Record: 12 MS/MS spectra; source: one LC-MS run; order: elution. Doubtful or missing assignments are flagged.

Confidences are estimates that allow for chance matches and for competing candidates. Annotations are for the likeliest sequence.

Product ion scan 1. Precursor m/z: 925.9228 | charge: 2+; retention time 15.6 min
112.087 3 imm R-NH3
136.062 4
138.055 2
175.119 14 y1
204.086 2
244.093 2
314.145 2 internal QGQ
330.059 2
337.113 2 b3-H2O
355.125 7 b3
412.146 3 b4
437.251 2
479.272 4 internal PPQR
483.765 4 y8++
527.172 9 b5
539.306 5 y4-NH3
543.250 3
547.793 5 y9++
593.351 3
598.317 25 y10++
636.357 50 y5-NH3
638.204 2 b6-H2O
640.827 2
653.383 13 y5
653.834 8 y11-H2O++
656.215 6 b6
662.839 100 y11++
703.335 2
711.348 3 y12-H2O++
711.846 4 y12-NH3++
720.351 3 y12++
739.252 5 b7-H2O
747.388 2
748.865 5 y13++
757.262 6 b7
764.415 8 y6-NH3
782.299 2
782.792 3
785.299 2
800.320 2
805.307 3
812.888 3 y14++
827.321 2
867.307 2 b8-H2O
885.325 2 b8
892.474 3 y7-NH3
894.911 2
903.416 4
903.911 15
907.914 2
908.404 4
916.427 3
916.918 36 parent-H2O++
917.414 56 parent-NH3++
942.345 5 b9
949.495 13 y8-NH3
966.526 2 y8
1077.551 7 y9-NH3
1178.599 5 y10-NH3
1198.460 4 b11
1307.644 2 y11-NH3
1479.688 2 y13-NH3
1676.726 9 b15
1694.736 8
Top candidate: EN[-17.0265]QGDETQGQQPPQRR
Conf.: weak
Could also be: ENQ[-17.0265]GDETQGQQPPQRR - very weak
The peaks do not settle the modification site.

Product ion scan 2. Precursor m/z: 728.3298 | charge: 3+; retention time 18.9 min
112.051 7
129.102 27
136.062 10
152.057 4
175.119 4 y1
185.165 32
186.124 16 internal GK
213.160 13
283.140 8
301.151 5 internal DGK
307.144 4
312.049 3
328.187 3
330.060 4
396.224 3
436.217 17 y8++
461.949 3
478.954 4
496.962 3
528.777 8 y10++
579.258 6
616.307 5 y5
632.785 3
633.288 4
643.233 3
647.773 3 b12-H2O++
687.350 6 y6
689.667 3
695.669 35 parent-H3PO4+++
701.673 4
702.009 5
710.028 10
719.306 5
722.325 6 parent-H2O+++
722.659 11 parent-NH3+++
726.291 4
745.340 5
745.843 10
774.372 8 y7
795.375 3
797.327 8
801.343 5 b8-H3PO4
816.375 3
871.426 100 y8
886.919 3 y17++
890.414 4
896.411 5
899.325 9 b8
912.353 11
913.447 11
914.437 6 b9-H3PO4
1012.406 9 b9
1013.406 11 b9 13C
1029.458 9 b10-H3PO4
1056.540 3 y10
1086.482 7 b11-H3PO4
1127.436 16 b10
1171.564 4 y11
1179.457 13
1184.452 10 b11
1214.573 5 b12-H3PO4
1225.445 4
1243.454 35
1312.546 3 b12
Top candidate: S[+79.9663]RSGSSQELDGKPSASPQER
Conf.: weak
Could also be: SRS[+79.9663]GSSQELDGKPSASPQER - very weak; SRSGS[+79.9663]SQELDGKPSASPQER - very weak; SRSGSS[+79.9663]QELDGKPSASPQER - very weak
The peaks do not settle the modification site.
From protein: Serine/arginine repetitive matrix protein 2 (Srrm2, Q8BTI8)
Protein positions: 1493-1512

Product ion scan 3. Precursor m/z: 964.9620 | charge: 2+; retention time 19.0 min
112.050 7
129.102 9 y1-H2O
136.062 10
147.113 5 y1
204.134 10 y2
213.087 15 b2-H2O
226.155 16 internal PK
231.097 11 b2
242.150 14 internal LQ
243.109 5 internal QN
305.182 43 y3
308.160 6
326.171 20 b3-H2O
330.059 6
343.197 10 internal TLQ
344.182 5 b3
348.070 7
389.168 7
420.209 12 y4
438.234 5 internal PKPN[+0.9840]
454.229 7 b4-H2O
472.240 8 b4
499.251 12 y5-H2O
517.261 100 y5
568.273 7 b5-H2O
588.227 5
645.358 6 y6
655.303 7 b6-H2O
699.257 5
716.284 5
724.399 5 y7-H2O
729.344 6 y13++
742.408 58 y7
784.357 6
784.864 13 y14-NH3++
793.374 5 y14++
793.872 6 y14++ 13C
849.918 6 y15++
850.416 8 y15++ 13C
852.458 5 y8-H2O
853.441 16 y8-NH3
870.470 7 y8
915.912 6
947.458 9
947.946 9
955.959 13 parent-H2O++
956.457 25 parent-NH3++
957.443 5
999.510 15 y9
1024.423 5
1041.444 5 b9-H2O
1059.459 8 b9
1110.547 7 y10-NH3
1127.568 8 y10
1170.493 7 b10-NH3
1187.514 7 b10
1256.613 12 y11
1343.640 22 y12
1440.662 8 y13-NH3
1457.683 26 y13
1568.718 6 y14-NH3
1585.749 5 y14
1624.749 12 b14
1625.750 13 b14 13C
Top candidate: ETLQNSEQEQPKPN[+0.9840]TGK
Conf.: very strong
Error: -1.5 ppm
From protein: Leucine-rich repeat flightless-interacting protein 1 (Lrrfip1, Q3UZ39)
Protein positions: 260-276

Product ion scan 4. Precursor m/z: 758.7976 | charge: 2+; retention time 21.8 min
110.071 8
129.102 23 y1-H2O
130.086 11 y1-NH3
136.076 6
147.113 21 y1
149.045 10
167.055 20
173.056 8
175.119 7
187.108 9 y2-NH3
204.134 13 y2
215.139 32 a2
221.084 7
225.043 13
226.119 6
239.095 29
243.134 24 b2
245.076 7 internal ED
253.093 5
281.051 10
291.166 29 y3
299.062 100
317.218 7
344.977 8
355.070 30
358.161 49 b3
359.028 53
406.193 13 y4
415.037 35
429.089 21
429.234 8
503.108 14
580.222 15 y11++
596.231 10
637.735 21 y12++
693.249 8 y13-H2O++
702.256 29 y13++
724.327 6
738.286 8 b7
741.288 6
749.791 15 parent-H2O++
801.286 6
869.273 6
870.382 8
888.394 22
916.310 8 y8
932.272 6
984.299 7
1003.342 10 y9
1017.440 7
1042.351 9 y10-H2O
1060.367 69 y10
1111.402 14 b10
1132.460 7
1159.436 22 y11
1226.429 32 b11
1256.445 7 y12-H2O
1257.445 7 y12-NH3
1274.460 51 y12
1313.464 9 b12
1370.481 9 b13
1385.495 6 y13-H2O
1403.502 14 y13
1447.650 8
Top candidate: IEDVGSDEEDDSGK plus a sodium ion in place of a proton (+21.982 Da), site not determined
Conf.: strong
From protein: Heat shock protein HSP 90-beta (Hsp90ab1, P11499)
Protein positions: 250-263

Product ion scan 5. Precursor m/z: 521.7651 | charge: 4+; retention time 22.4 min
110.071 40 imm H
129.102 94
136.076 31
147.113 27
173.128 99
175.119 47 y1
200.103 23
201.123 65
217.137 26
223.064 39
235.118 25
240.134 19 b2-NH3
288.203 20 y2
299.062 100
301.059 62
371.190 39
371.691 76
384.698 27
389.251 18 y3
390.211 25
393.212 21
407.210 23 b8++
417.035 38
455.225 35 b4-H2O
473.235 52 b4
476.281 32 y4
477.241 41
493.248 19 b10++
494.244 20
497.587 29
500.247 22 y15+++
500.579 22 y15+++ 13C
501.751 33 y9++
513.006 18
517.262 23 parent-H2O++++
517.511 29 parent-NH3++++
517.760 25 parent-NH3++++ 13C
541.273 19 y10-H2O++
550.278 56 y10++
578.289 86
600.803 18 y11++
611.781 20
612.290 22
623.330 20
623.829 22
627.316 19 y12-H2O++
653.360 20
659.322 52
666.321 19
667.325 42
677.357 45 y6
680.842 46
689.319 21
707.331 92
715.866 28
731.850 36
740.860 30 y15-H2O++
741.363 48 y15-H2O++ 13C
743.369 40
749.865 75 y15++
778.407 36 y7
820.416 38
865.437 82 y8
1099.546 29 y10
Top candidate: KQDTLGT[-18.0106]SATPHSTSNSTIR
Conf.: very weak
Could also be: KQDTLGTS[-18.0106]ATPHSTSNSTIR - very weak; KQDTLGTSAT[-18.0106]PHSTSNSTIR - very weak
The peaks do not settle the modification site.
From protein: Spindle assembly abnormal protein 6 homolog (Sass6, Q80UK7)
Protein positions: 486-505

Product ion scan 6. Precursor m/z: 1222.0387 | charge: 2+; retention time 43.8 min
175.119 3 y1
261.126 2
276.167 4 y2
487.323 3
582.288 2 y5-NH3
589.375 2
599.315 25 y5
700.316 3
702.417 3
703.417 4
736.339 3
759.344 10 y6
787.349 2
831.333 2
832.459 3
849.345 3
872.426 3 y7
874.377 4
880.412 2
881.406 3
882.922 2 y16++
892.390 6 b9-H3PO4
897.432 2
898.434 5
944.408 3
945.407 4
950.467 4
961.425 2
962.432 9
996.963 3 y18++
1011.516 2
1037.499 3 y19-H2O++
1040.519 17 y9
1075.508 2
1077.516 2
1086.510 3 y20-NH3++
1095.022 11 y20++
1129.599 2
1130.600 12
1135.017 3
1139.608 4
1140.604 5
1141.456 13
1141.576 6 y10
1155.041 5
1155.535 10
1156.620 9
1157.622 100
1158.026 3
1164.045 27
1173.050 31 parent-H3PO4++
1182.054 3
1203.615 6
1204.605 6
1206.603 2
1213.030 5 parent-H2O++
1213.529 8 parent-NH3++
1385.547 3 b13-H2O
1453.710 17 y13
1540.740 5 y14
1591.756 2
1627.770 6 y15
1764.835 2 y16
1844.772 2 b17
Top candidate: S[+79.9663]SPVNNHSSPSQTPALC[+57.0215]PPETR
Conf.: weak
Could also be: SS[+79.9663]PVNNHSSPSQTPALC[+57.0215]PPETR - weak
The peaks do not settle the modification site.
From protein: Centrosomal protein of 170 kDa (Cep170, Q6A065)
Protein positions: 1521-1542

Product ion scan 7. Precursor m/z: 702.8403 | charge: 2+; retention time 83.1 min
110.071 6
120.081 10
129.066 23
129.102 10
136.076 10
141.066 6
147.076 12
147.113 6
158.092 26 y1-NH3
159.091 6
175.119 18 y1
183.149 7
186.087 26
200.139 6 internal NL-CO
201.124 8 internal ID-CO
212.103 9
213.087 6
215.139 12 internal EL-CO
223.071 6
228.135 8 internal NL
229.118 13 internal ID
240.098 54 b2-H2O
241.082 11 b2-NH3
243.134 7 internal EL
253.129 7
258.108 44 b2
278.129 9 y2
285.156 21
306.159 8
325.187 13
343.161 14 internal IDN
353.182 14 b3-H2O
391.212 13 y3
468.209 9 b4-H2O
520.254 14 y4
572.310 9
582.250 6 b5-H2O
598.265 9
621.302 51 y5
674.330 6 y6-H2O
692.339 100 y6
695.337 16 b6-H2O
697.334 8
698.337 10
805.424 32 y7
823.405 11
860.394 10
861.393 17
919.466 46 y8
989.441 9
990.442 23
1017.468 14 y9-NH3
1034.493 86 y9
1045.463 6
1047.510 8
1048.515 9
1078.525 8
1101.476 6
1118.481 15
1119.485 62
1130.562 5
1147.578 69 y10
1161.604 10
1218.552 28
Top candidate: EQIDNLATELCR
Conf.: very strong
Error: -3.9 ppm
From protein: SNARE-associated protein Snapin (Snapin, Q9Z266)
Protein positions: 56-67

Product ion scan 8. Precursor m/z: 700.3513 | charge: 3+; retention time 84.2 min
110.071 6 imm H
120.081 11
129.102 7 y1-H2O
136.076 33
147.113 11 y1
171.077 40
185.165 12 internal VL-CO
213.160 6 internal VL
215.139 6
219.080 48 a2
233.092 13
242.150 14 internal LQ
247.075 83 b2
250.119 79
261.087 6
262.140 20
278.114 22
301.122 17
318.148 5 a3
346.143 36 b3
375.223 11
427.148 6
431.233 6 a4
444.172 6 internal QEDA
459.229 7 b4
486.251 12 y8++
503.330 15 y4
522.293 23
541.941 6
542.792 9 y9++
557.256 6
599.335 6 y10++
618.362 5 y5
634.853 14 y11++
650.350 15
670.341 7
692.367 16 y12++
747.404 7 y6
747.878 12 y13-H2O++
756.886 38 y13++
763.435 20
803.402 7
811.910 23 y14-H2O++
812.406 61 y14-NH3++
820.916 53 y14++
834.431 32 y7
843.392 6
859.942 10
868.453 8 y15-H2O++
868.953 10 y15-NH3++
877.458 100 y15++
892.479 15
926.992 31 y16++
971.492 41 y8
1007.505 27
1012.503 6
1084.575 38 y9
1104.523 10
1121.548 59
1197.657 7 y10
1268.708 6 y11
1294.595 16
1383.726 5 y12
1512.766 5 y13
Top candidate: N[+0.9840]MVLQEDAILHSEDSLRK
Conf.: very strong
Error: -2.1 ppm
From protein: BLOC-1-related complex subunit 7 (Borcs7, Q9CRC6)
Protein positions: 54-71

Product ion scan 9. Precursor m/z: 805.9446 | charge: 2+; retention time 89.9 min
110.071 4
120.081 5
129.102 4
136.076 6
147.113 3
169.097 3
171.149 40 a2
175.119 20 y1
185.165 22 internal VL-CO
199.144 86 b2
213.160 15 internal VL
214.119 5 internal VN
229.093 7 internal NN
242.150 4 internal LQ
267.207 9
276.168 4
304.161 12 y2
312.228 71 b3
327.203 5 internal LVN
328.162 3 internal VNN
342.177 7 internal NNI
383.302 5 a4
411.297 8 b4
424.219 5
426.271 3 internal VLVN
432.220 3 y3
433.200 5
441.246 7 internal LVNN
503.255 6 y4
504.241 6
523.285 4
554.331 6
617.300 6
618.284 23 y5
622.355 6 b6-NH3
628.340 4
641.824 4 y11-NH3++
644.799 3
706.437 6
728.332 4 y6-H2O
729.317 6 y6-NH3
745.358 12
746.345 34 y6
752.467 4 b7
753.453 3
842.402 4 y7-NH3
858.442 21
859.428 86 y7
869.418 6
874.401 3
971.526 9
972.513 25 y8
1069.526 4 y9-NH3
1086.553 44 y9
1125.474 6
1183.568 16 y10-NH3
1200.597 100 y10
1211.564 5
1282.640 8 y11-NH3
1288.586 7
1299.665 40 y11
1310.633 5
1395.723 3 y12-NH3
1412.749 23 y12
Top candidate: VVLVNNILQN[+0.9840]AQER
Conf.: moderate
Could also be: VVLVNNILQNAQ[+0.9840]ER - very weak
The peaks do not settle the modification site.
From protein: SNARE-associated protein Snapin (Snapin, Q9Z266)
Protein positions: 92-105

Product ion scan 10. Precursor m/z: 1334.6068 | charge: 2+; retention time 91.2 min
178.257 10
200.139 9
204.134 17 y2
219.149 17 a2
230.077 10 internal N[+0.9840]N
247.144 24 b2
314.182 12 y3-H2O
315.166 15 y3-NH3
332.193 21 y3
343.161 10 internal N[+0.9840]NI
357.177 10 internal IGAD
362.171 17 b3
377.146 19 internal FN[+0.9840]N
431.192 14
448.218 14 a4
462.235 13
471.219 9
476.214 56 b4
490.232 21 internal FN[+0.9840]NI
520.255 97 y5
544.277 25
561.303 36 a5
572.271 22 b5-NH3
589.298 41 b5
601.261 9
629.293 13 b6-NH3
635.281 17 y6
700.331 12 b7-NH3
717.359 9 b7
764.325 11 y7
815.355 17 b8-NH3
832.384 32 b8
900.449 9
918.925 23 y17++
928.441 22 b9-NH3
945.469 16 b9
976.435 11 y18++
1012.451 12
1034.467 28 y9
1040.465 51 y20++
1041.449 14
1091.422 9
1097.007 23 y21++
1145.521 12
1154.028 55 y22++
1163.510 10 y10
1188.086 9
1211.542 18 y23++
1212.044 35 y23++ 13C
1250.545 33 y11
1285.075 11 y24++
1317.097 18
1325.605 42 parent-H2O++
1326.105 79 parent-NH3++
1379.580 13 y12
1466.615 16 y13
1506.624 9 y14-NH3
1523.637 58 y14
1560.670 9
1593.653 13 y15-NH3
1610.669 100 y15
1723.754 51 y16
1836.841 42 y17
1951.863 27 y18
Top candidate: VFN[+0.9840]NIGADLLSGSESENREDGMQGK
Conf.: very strong
Error: -3.4 ppm
From protein: SCY1-like protein 2 (Scyl2, Q8CFE4)
Protein positions: 648-672

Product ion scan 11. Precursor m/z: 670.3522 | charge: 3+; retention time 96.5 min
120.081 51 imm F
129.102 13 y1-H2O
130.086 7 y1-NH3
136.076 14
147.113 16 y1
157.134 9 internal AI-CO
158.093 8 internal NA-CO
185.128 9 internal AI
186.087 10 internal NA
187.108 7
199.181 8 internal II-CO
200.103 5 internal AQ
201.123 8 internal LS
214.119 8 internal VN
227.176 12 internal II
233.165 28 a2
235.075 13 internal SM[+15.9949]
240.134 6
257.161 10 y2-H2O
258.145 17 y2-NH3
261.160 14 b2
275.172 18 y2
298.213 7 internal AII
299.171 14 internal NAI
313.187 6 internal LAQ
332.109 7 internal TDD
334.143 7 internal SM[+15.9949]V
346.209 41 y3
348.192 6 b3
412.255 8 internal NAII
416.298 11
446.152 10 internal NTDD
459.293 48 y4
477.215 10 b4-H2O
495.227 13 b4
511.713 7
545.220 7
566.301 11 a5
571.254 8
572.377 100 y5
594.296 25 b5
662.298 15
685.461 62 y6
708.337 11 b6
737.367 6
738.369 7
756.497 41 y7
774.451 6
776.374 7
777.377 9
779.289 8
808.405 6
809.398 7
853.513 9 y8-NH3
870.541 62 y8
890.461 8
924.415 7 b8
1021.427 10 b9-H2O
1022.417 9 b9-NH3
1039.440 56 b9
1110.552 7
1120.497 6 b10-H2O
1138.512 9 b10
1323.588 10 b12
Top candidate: FLSM[+15.9949]VNTDDVNAIILAQK at M+1
Conf.: very strong
From protein: KxDL motif-containing protein 1 (Kxd1, Q80XH1)
Protein positions: 15-32

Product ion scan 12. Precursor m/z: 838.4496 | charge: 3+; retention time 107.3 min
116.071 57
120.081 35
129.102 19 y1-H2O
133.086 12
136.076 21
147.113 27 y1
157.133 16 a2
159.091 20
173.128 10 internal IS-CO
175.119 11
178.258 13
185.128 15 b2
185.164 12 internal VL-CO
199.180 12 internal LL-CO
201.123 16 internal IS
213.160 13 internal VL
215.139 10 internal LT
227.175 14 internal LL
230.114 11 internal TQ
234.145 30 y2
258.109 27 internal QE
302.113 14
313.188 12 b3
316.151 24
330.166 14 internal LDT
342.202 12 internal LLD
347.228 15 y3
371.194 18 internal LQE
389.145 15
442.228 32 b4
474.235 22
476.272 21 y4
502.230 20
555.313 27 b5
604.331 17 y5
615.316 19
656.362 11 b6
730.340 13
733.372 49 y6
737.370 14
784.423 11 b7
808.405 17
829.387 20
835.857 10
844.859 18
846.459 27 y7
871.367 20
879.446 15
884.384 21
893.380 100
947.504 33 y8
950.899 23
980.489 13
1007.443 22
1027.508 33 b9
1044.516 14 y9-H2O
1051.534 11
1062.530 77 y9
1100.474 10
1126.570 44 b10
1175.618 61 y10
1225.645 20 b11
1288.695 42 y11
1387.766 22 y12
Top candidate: ALQELTQN[+0.9840]QVVLLDTLEQEISK
Conf.: strong
Could also be: ALQELTQNQ[+0.9840]VVLLDTLEQEISK - very weak
The peaks do not settle the modification site.
Error: -0.1 ppm
From protein: Biogenesis of lysosome-related organelles complex 1 subunit 6 (Bloc1s6, Q9R0C0)
Protein positions: 70-91

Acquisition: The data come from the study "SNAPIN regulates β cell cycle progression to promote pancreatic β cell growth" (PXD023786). The sample comes from Mus musculus. Anti-Flag immunoprecipitation eluates from Min6 cells were reduced with DTT, alkylated with iodoacetamide, digested with trypsin on 10 kDa filters (FASP), desalted on StageTips, and analysed by shotgun LC-MS/MS on an Orbitrap Fusion Lumos. Enzyme used for proteolysis: trypsin. Peptides were fragmented with HCD and the spectra were recorded on Orbitrap Fusion Lumos.